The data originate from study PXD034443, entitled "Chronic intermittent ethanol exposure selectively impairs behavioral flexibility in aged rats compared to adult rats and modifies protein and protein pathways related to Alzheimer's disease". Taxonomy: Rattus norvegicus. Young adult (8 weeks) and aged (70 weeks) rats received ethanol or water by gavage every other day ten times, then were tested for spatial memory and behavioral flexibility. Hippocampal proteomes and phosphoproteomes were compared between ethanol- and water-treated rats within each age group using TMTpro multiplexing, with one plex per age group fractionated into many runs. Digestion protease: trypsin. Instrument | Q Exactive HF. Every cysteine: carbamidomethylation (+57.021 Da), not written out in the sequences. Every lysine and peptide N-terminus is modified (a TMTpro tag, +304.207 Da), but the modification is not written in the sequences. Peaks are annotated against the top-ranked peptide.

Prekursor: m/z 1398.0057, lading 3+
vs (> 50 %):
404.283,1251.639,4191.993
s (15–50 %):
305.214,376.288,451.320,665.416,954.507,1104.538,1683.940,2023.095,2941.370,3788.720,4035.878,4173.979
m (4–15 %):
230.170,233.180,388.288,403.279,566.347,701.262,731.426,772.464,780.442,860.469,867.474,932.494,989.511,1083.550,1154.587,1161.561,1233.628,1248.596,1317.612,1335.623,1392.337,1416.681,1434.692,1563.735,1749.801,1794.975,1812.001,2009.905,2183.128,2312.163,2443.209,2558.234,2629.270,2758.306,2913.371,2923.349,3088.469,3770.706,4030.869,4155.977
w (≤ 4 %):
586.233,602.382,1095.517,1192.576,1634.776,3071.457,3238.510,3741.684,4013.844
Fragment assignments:
305.214  whole tag
376.288  a1+
404.283  b1+
451.320  y1+
566.347  y2+
586.233  PTEEE internal
602.382  b3+
665.416  y3+
701.262  PTEEED internal
731.426  b4+
772.464  PNQK internal
780.442  y4+
860.469  b5+
867.474  y5+
954.507  y6+
989.511  b6+
1083.550  y7+
1104.538  b7+
1154.587  y8+
1161.561  b8+
1233.628  y9-H2O+
1248.596  b9+
1251.639  y9+
1317.612  b10-H2O+
1335.623  b10+
1392.337  prec-NH3+++
1416.681  b11-H2O+
1434.692  b11+
1563.735  b12+
1634.776  b13+
1683.940  y10+
1749.801  b14+
1794.975  y11-NH3+
1812.001  y11+
2023.095  y13+
2183.128  y14+
2312.163  y15+
2443.209  y16+
2558.234  y17+
2629.270  y18+
2758.306  y19+
2913.371  a21+
2923.349  b21-H2O+
2941.370  b21+
3071.457  y23-NH3+
3088.469  y23+
3238.510  b24+
3741.684  b29+
3770.706  y29-H2O+
3788.720  y29+
4191.993  prec+
Sequence: VPTEEEDGSSVEADMECPNQKPAESSDVDK [very high, 99%]
Mods: only the fixed ones
Formula: C155[13C]21H282N38[15N]6O68S2
Source protein: Heat shock protein 105 kDa (Hsph1, Q66HA8)
Position in protein: 501-530